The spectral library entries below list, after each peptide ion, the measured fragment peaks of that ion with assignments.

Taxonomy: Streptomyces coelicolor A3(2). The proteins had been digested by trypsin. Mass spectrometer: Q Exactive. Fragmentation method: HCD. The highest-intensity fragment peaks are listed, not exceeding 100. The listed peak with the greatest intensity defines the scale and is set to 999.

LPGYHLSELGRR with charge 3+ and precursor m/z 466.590
110.071 / 999 [immonium H]
175.118 / 464 [y1]
136.075 / 453 [immonium Y]
129.101 / 316
594.314 / 294 [y10++]
115.086 / 177
155.080 / 169
484.270 / 162 [y8++]
340.138 / 154
204.132 / 144
642.842 / 142 [y11++]
130.086 / 128
358.149 / 127 [internal GYH]
258.144 / 126
223.153 / 123
415.742 / 114 [y7++]
700.370 / 109 [y6-NH3]
147.112 / 108
717.398 / 100 [y6]
428.894 / 97 [y11+++]
189.086 / 95
251.149 / 93
239.113 / 91
158.091 / 86 [y1-NH3]
716.422 / 85
646.345 / 85
551.315 / 85
127.086 / 83
112.087 / 82 [immonium R-NH3]
217.081 / 79
126.054 / 79
209.103 / 79
813.456 / 78 [y7-NH3]
173.128 / 77
310.149 / 74
565.803 / 73 [y9++]
143.081 / 72
344.690 / 72
249.158 / 72
381.186 / 68
367.194 / 67
120.080 / 67
514.365 / 64
301.128 / 64
451.263 / 63
657.366 / 62
460.284 / 61
323.183 / 60
452.221 / 57
615.331 / 54
166.060 / 54
561.297 / 52
116.070 / 52
186.123 / 51
193.096 / 50
304.174 / 49
288.200 / 48
543.286 / 47
455.199 / 46 [internal PGYH]
674.381 / 45
154.049 / 45
585.805 / 30 [y10-NH3++]
480.281 / 30
770.453 / 30
119.049 / 29
427.204 / 29
211.118 / 29
171.075 / 29
178.133 / 27
501.320 / 27 [y4]
452.272 / 26
614.329 / 26
359.199 / 25 [y6++]
201.122 / 25
656.368 / 25
475.760 / 24 [y8-NH3++]
183.148 / 24 [a2]
145.060 / 23
157.108 / 22 [y1-H2O]
167.092 / 22
122.071 / 22
195.087 / 22
175.132 / 22
101.071 / 21
183.112 / 21
197.127 / 21
273.133 / 21
316.148 / 20
401.286 / 20
634.332 / 20 [y11-NH3++]
185.127 / 20
658.361 / 20
127.049 / 19
102.055 / 19 [immonium E]
414.210 / 19 [internal YHL]
840.439 / 19
162.102 / 19
471.237 / 19
271.175 / 19
185.092 / 19
Match confidence: very strong

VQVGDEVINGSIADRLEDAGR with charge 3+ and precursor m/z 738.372
303.175 / 999 [y3]
228.132 / 979 [b2]
993.491 / 642 [y19++]
120.080 / 609
943.959 / 490 [y18++]
211.106 / 455 [b2-NH3]
117.102 / 448
129.101 / 407
857.936 / 293 [y16++]
793.405 / 289 [y15++]
743.879 / 226 [y14++]
183.112 / 225 [internal SI-H2O]
740.442 / 222
175.118 / 207 [y1]
194.080 / 205
200.139 / 204 [a2]
658.374 / 204
915.445 / 171 [y17++]
191.117 / 171
302.097 / 165 [internal GDE]
408.718 / 164 [y7++]
401.166 / 145 [internal VGDE]
687.837 / 141 [y13++ isotope]
185.164 / 135
687.335 / 133 [y13++]
816.423 / 130 [y7]
173.055 / 82 [internal GD]
147.112 / 79
152.070 / 79
1049.003 / 79 [y20-NH3++]
630.824 / 76
678.825 / 75 [y13-NH3++]
660.330 / 74 [y6]
327.200 / 70 [b3]
169.133 / 69
811.883 / 64
158.093 / 61 [y1-NH3]
848.934 / 61 [y16-H2O++]
985.473 / 57 [y9-NH3]
699.348 / 56
101.071 / 55 [immonium Q]
822.528 / 55
245.075 / 54 [internal DE]
1412.722 / 54
383.154 / 53
241.092 / 50
112.087 / 49 [immonium R-NH3]
355.160 / 47
935.250 / 46
272.123 / 46 [internal VGD]
103.055 / 45
129.066 / 45 [internal AG]
869.419 / 45
136.076 / 44
630.317 / 43 [y12++]
167.080 / 43
138.090 / 43
286.148 / 43 [y3-NH3]
935.452 / 43 [y18-NH3++]
1128.588 / 43
754.380 / 43
694.428 / 42
418.200 / 42 [y4]
201.123 / 42 [internal SI]
232.139 / 42 [y2]
655.507 / 42
114.873 / 41
592.793 / 41 [y11-H2O++]
228.153 / 41
829.510 / 40
110.071 / 39
115.086 / 39
229.116 / 38 [internal EV]
504.397 / 37
188.473 / 36
214.581 / 36
212.105 / 33
211.552 / 33
Match confidence: very strong

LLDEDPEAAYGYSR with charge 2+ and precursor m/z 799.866
1013.463 / 999 [y9]
199.179 / 479 [a2]
1014.448 / 367
787.370 / 264 [y7]
136.075 / 190 [immonium Y]
716.332 / 164 [y6]
227.173 / 158 [b2]
645.297 / 156 [y5]
201.122 / 146 [internal LD-CO]
129.101 / 143
245.074 / 134 [internal DE]
482.236 / 125 [y4]
342.200 / 122 [b3]
178.052 / 75
183.112 / 73
298.137 / 73 [internal PEA]
360.099 / 70 [internal DED]
1128.475 / 69
227.100 / 67 [internal PE]
229.116 / 62 [internal LD]
788.356 / 62
199.106 / 57 [internal PE-CO]
640.332 / 56
473.184 / 56 [internal LDED]
200.138 / 56
628.261 / 55
369.174 / 54 [internal PEAA]
297.154 / 53
513.299 / 52
1372.558 / 47 [y12]
995.458 / 47 [y9-H2O]
147.111 / 47
175.118 / 45 [y1]
110.071 / 45
101.071 / 44
1307.297 / 43
217.079 / 43 [internal DE-CO]
816.464 / 43
910.477 / 43
1060.863 / 42
567.314 / 41
1147.004 / 40
122.662 / 39
1313.448 / 39
658.371 / 37
327.482 / 35
252.131 / 35
391.028 / 34
363.184 / 32
245.123 / 31 [y2-NH3]
212.102 / 29
Match confidence: very strong

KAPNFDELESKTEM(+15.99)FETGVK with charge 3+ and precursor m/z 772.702
129.101 / 999 [y1-H2O]
212.101 / 220
147.112 / 195 [y1]
201.122 / 192
120.080 / 166 [immonium F]
850.508 / 142
130.085 / 137 [y1-NH3]
404.245 / 135 [y4]
200.138 / 106 [b2]
1027.478 / 97 [b9-NH3]
457.272 / 95
183.112 / 94 [b2-NH3]
474.194 / 88 [internal PNFD]
1059.482 / 81 [y18++ isotope]
993.477 / 80 [y9-CH4SO]
167.080 / 71
136.075 / 70
706.658 / 70 [y18+++ isotope]
1010.952 / 68
175.118 / 67
1057.472 / 65 [y9]
240.133 / 64
827.382 / 39 [y7]
178.052 / 38
216.132 / 37
892.440 / 36
173.127 / 36
246.180 / 35 [y2]
1058.986 / 34 [y18++]
1026.981 / 33 [y18-CH4SO++]
155.117 / 33
169.097 / 33
102.055 / 33 [immonium E]
171.111 / 31
226.154 / 31
603.239 / 30 [internal PNFDE]
706.323 / 29 [y18+++]
826.471 / 29
1050.487 / 29 [y18-NH3++]
2034.007 / 29
392.145 / 29
197.127 / 28
182.128 / 27 [b2-H2O]
723.543 / 27
229.116 / 27
680.355 / 26 [y6]
880.402 / 26
143.116 / 26
213.085 / 25
953.432 / 24 [y16++]
314.148 / 24
195.074 / 24
458.261 / 24
303.202 / 24 [y3]
788.424 / 24
110.071 / 23
1044.478 / 23 [b9]
1822.340 / 23
245.073 / 23
802.366 / 22 [b7]
258.144 / 22 [y5-H2O++]
893.422 / 22
1848.986 / 22
682.417 / 21
115.086 / 21
242.147 / 21
104.053 / 21 [immonium M]
311.169 / 20
210.023 / 20
184.105 / 20
252.100 / 20
211.105 / 20
673.325 / 20 [b6]
255.476 / 20
182.696 / 19
169.132 / 19
127.085 / 18
125.069 / 18
160.041 / 18
117.049 / 18
141.101 / 18
297.187 / 18 [b3]
358.162 / 17
295.182 / 17
129.176 / 17
243.345 / 17
254.187 / 17
263.104 / 17
102.011 / 17
212.137 / 17
128.238 / 16
Match confidence: very strong

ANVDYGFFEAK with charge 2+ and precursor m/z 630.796
186.086 / 999 [b2]
120.080 / 685 [immonium F]
169.059 / 463 [b2-NH3]
141.065 / 444
240.132 / 386
218.148 / 311 [y2]
698.345 / 271 [y6]
136.075 / 254 [immonium Y]
861.406 / 248 [y7]
976.433 / 247 [y8]
329.179 / 208 [y3-H2O]
494.257 / 202 [y4]
277.116 / 200 [internal FE]
336.116 / 194 [internal DYG]
129.101 / 192 [y1-H2O]
251.100 / 184 [internal DY-CO]
147.112 / 153 [y1]
186.122 / 134 [internal NV-CO]
130.085 / 125 [y1-NH3]
279.095 / 123 [internal DY]
347.190 / 121 [y3]
152.033 / 116
158.091 / 98 [a2]
267.147 / 93 [internal FF-CO]
352.163 / 84 [internal GFF]
368.157 / 84 [internal YGF]
1075.499 / 80 [y9]
348.153 / 78 [internal FEA]
641.324 / 76 [y5]
177.101 / 75 [internal GF-CO]
295.142 / 72 [internal FF]
169.096 / 69
268.126 / 68 [b3-NH3]
205.096 / 64 [internal GF]
483.183 / 64 [internal DYGF]
266.148 / 62
249.121 / 60 [internal FE-CO]
383.153 / 57 [b4-NH3]
221.090 / 56 [internal YG]
455.189 / 56
285.153 / 56 [b3]
214.117 / 55 [internal NV]
200.138 / 51 [y2-H2O]
103.054 / 48
481.205 / 46 [internal GFFE]
311.169 / 43
424.182 / 41 [internal FFE]
141.101 / 41
323.137 / 40
187.106 / 35 [internal VD-CO]
307.142 / 34
215.101 / 33 [internal VD]
304.127 / 33
223.106 / 32
127.086 / 32
329.143 / 30 [internal NVD]
438.161 / 24
487.232 / 24
759.290 / 24
400.180 / 24 [b4]
358.173 / 23
197.090 / 22
453.211 / 21
959.415 / 20 [y8-NH3]
644.264 / 20
312.117 / 19
119.048 / 19
201.122 / 19 [y2-NH3]
276.132 / 19
152.069 / 18
195.111 / 18
958.424 / 18 [y8-H2O]
552.243 / 17
113.070 / 17
458.236 / 17
337.154 / 16
616.274 / 16
465.172 / 15
350.132 / 15
585.226 / 15
524.248 / 15
295.092 / 15
501.193 / 15
602.255 / 15 [b6-H2O]
337.112 / 14
470.205 / 14
379.162 / 14
257.159 / 14 [a3]
318.106 / 14
155.081 / 13
222.124 / 13
233.090 / 13
518.225 / 13
715.301 / 13
452.176 / 13
146.059 / 13
435.186 / 13 [internal VDYG]
405.173 / 13
294.143 / 13
317.147 / 13
Match confidence: very strong